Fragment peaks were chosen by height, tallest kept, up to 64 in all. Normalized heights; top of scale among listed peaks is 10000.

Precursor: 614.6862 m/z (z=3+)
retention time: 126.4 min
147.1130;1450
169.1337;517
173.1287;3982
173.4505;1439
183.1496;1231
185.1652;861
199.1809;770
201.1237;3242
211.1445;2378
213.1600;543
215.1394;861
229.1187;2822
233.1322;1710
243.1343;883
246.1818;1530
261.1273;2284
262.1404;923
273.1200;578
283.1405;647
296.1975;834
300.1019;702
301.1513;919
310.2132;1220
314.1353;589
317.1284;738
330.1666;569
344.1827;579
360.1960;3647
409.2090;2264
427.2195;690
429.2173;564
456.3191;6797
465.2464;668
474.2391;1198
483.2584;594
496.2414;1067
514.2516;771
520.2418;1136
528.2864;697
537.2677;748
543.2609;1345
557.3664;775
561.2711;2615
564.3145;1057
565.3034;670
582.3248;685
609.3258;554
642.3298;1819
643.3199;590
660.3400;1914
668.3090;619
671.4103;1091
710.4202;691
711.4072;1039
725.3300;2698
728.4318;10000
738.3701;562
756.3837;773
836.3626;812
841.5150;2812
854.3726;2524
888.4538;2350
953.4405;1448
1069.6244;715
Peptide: M(+15.99)LVNSVIDLIGNTPLVK
How sure: confident, 99%
PTMs: oxidation on M1
Chemical formula: C82H144N20O25S
Mass error: +1.9 ppm
Matched intensity: 64%
Bonds covered: 14 of 16
From protein: cysteine synthase (cysK, D5RBE8)
Precursor neutral mass: 1841.037 Da
Order taken from the database: M1-L2, P14-L15
Fragment annotation:
- 147.11: y1
- 183.15: int(PL-CO)
- 185.17: int(LV-CO)
- 201.12: int(ID-CO)
- 211.14: int(PL)
- 213.16: int(LV)
- 229.12: int(ID)
- 233.13: a2
- 246.18: y2
- 261.13: b2
- 273.12: int(GNT)
- 283.14: int(VNS-H2O)
- 296.20: b3-CH4SO
- 301.15: int(VNS)
- 310.21: int(PLV)
- 360.20: b3
- 456.32: y4
- 474.24: b4
- 543.26: b5-H2O
- 557.37: y5
- 561.27: b5
- 642.33: b6-H2O
- 643.32: b6-NH3
- 660.34: b6
- 671.41: y6
- 710.42: y7-H2O
- 711.41: y7-NH3
- 728.43: y7
- 841.52: y8
- 888.45: b8
- 1069.62: y10

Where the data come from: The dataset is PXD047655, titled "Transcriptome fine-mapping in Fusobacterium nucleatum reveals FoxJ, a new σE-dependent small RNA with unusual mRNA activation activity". The analysed material came from Fusobacterium nucleatum subsp. nucleatum ATCC 23726. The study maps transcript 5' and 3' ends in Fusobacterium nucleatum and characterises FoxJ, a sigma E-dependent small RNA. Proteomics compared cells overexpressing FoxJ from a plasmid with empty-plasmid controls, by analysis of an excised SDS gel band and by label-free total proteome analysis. The sample: strain: ATCC 23726; material: cells; genome: NZ_CP028109.1. Digestion: trypsin. Instrument: Orbitrap Fusion (fragmentation by HCD).